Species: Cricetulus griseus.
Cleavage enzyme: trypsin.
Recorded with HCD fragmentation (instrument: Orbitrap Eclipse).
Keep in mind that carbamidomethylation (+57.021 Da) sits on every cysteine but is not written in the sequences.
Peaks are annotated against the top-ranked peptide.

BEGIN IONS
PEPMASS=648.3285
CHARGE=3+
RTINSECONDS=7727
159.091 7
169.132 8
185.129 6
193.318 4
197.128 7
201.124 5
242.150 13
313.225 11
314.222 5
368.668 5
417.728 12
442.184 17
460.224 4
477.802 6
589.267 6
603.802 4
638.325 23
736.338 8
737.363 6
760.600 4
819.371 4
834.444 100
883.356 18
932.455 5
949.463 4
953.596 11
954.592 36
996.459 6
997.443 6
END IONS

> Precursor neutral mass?
The m/z less the proton mass (1.00728), all multiplied by 3, is 1941.964 Da.

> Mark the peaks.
{"638.325": "y6", "834.444": "y8", "417.728": "y8++", "185.129": "b2", "460.224": "b4", "589.267": "b5", "736.338": "b6", "883.356": "b7", "996.459": "b8", "819.371": "b7-CH4SO", "932.455": "b8-CH4SO", "169.132": "internal PV-CO", "197.128": "internal PV"}

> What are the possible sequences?
#1 LAM[Oxidation]QEFM[Oxidation]ILPVGASTFR (very strong, 99%)

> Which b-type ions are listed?
b2, b4, b5, b6, b7 and b8.

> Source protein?
phosphopyruvate hydratase (LOC113830659, A0A9J7JD91), residues 163 to 179 (other genes whose proteins hold it: 2).

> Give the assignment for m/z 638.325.
m/z 638.325 is y6: the last 6 residues (GASTFR), charge 1+.